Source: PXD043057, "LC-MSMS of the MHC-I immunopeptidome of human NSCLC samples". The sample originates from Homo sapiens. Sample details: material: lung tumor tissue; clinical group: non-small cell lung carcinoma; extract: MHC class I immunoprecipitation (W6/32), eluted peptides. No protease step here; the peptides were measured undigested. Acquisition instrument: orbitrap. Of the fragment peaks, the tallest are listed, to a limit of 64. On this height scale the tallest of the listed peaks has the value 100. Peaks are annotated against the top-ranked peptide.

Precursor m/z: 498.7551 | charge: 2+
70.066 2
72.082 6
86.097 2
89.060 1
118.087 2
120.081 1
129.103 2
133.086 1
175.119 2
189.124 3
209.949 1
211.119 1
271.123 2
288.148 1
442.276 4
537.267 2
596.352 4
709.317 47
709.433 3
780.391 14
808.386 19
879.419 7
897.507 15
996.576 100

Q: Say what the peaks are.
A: y1 = 118.087 | y2 = 189.124 | b4 = 537.267 | b6 = 709.317 | b7 = 808.386 | b8 = 879.419 | a7 = 780.391 | immonium V = 72.082

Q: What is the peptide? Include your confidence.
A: GRWHGDVAV
Confidence: very high
Competing matches: none close

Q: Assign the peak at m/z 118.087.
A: The peak at m/z 118.087 comes from y1, that is, the last residue (V), charge 1+.

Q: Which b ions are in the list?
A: b4, b6, b7 and b8.